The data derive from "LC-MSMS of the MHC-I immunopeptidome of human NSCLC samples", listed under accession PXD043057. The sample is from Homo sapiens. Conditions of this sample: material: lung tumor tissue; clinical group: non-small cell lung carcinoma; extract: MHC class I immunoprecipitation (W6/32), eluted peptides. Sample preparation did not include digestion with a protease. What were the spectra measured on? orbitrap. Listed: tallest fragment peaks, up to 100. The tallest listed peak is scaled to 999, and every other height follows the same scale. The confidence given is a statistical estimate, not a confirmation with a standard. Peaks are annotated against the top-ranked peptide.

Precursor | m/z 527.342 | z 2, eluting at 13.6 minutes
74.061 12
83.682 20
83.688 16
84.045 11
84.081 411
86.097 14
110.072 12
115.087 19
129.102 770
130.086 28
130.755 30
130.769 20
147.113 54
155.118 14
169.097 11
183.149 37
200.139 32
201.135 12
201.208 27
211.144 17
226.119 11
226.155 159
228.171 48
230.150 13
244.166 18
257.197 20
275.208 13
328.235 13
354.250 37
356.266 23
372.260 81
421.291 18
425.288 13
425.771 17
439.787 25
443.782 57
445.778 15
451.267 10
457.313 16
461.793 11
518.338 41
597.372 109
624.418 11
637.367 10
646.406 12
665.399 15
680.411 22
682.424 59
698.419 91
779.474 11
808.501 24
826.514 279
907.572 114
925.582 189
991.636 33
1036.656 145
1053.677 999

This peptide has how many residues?
It contains 9 residues.

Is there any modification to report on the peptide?
Modifications to report: none.

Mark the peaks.
* 147.113 = y1 +K
* 275.208 = y2 +K
* 372.260 = y3 +P
* 597.372 = y5 +PQ
* 698.419 = y6 +T
* 826.514 = y7 +K
* 925.582 = y8 +V
* 228.171 = b2 +KV
* 356.266 = b3 +K
* 457.313 = b4 +T
* 682.424 = b6 +PQ
* 779.474 = b7 +P
* 907.572 = b8 +K
* 129.102 = y1-H2O
* 130.086 = y1-NH3
* 257.197 = y2-H2O
* 354.250 = y3-H2O
* 680.411 = y6-H2O
* 808.501 = y7-H2O
* 211.144 = b2-NH3
* 665.399 = b6-NH3
* 445.778 = b8-NH3²⁺
* 518.338 = precursor-H2O²⁺
* 1053.677 = precursor
* 451.267 = internal PQPK
* 74.061 = imm(T)
* 84.045 = imm(Q-NH3)
* 84.081 = imm(K-NH3)

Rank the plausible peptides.
KVKTPQPKK
Confidence: very high, 99%
Could also be: none

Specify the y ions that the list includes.
y1, y2, y3, y5, y6, y7 and y8.

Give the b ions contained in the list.
b2, b3, b4, b6, b7 and b8.